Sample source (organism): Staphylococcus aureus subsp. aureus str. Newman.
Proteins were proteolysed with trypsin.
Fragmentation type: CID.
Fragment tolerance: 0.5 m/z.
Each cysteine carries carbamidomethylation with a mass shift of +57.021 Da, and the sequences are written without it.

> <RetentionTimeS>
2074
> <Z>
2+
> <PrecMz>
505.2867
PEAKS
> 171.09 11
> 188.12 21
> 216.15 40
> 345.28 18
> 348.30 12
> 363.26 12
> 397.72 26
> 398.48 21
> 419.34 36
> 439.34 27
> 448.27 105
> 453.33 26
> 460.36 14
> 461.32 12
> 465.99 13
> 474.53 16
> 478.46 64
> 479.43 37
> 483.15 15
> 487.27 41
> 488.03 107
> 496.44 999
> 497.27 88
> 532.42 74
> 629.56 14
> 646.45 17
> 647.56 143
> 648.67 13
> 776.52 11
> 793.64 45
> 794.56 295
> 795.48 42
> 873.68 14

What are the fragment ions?
496.44 parent-H2O^2; 794.56 y7; 647.56 y6; 448.27 y8^2; 532.42 y5; 795.48 y7+i; 216.15 b2; 419.34 y4; 439.34 y8-H2O^2; 397.72 y7^2; 188.12 a2; 648.67 y6+i; 348.30 y3; 363.26 b3

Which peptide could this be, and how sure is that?
NTFDIAGK(+8)K(+8) (99%)

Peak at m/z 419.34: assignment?
Ion: y4. m/z: 419.34. Corresponds to the last 4 residues (AGKK), charge 1+.

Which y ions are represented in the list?
y3, y4, y5, y6, y7 and y8.

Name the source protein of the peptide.
Small ribosomal subunit protein uS4 (rpsD, A6QHQ3), residues 70 to 78.